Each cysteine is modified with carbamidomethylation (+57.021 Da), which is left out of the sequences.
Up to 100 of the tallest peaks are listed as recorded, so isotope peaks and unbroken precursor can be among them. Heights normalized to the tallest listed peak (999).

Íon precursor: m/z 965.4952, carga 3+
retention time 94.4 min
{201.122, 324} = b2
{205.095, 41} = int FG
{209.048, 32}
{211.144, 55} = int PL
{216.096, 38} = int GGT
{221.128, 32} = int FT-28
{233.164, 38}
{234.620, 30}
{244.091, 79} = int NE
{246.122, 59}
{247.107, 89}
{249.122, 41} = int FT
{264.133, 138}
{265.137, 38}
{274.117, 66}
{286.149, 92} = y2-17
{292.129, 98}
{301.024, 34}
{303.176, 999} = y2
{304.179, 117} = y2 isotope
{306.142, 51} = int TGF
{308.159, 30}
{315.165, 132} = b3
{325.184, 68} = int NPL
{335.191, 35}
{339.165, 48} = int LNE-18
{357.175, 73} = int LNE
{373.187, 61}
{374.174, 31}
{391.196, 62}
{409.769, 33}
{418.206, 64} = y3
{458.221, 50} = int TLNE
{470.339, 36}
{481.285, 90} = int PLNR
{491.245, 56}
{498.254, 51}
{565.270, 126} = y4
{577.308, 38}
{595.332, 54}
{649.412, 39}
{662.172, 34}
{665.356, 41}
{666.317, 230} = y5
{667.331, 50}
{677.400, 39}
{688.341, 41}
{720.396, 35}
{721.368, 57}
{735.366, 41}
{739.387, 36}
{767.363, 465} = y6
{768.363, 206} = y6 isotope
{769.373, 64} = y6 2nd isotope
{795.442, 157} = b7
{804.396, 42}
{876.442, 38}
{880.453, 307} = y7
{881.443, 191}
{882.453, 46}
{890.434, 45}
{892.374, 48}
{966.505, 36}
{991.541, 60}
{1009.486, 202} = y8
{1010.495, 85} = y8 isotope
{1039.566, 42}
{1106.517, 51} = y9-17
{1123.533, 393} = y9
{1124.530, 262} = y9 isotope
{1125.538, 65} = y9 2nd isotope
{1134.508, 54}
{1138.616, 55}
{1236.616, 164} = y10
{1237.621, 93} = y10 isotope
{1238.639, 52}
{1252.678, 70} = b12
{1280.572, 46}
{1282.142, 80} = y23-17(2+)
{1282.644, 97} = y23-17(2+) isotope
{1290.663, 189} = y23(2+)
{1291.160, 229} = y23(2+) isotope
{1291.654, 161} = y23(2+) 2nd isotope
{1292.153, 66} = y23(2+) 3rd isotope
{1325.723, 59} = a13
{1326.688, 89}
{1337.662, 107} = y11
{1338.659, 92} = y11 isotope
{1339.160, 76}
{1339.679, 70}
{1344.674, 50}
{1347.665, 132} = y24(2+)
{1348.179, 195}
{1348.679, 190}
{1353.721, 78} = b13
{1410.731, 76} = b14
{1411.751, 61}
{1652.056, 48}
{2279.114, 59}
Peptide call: TVNPLNRPVFGGTGFTLNEITTFDQR, almost certain
Calculated mass: 2893.4723 Da; Mass error: -2.9 ppm; Matched intensity: 68%

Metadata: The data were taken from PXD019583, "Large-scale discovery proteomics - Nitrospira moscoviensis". Origin (species): Nitrospira moscoviensis. Sample conditions: run type: fraction series; strain: M-1; genome: NZ_CP011801.1; material: cells; medium: NOB mineral salts medium with nitrite; setting: membrane bioreactor, steady state; extract: soluble protein fraction, high pH reversed-phase fractionated; fraction: high pH fraction 8. Proteolysis was carried out with trypsin. Spectra from Q Exactive.